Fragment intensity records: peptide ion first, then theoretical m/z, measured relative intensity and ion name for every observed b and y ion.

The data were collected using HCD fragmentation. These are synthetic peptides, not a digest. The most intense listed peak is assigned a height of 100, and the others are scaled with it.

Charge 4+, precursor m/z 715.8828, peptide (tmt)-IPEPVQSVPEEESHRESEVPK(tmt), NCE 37
(237.17 3) (y2^2+)
(343.25 18) (b1)
(376.28 5) (y1)
(473.33 29) (y2)
(537.31 1) (y7^2+)
(569.35 63) (b3)
(572.40 3) (y3)
(594.63 11) (y13^3+)
(605.84 3) (y8^2+)
(649.36 7) (y9^2+)
(666.40 3) (b4)
(713.88 7) (y10^2+)
(765.47 34) (b5)
(778.40 12) (y11^2+)
(788.47 2) (y5)
(842.92 7) (y12^2+)
(891.45 100) (y13^2+)
(893.53 4) (b6)
(917.51 1) (y6)
(940.98 4) (y14^2+)
(980.56 6) (b7)
(984.50 9) (y15^2+)
(1048.53 3) (y16^2+)
(1079.63 2) (b8)

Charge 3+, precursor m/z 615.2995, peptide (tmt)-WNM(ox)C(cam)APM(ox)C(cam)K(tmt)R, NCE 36
(175.12 100) (y1)
(266.69 32) (y2^2+)
(346.71 36) (y3^2+)
(416.25 68) (b1)
(468.75 20) (y5^2+)
(504.27 32) (y6^2+)
(530.29 88) (b2)
(532.38 4) (y2)
(584.29 20) (y7^2+)
(677.33 36) (b3)
(692.41 8) (y3)
(714.82 12) (y9^2+)
(835.39 12) (b9^2+)
(837.36 44) (b4)
(908.40 36) (b5)
(936.50 16) (y5)

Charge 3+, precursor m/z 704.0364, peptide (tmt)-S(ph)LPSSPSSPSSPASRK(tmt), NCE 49
(266.69 3) (y2^2+)
(310.21 2) (y3^2+)
(376.28 100) (y1)
(394.25 17) (y5^2+)
(397.17 66) (b1)
(437.77 9) (y6^2+)
(510.25 10) (b2)
(529.81 22) (y8^2+)
(573.33 8) (y9^2+)
(616.84 3) (y10^2+)
(619.41 5) (y3)
(665.37 33) (y11^2+)
(690.45 3) (y4)
(708.89 5) (y12^2+)
(787.50 19) (y5)
(800.93 7) (y14^2+)
(874.53 6) (y6)
(961.56 7) (y7)
(1058.62 27) (y8)
(1145.65 5) (y9)
(1232.68 6) (y10)
(1329.73 9) (y11)

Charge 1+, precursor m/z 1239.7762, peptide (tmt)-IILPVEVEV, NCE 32
(343.25 40) (b1)
(456.34 83) (b2)
(569.42 100) (b3)
(666.48 5) (b4)
(671.36 7) (y6)
(765.54 12) (b5)
(784.45 3) (y7)
(894.59 23) (b6)
(993.65 10) (b7)
(1122.70 7) (b8)

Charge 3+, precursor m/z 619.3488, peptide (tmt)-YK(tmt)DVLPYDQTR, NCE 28
(175.12 10) (y1)
(375.75 5) (b2^2+)
(390.19 8) (y6^2+)
(393.23 2) (b1)
(404.23 40) (y3)
(433.26 100) (b3^2+)
(482.80 33) (b4^2+)
(539.34 83) (b5^2+)
(587.87 4) (b6^2+)
(669.40 7) (b7^2+)
(682.32 4) (y5)
(726.91 53) (b8^2+)
(732.41 5) (y10^2+)
(779.37 31) (y6)
(790.94 6) (b9^2+)
(841.46 7) (b10^2+)
(892.45 8) (y7)
(964.59 3) (b4)
(991.52 18) (y8)
(1077.67 3) (b5)

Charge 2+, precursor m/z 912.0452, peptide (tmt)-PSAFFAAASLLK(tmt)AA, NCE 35
(414.26 39) (b2)
(485.29 60) (b3)
(518.35 57) (y3)
(631.43 31) (y4)
(632.36 53) (b4)
(744.52 9) (y5)
(779.43 42) (b5)
(831.55 29) (y6)
(832.00 100) (b12^2+)
(850.47 42) (b6)
(867.52 43) (b13^2+)
(902.59 26) (y7)
(921.50 30) (b7)
(973.62 19) (y8)
(992.54 27) (b8)
(1044.66 21) (y9)
(1079.57 27) (b9)
(1191.73 21) (y10)
(1192.66 21) (b10)
(1305.74 27) (b11)
(1338.80 17) (y11)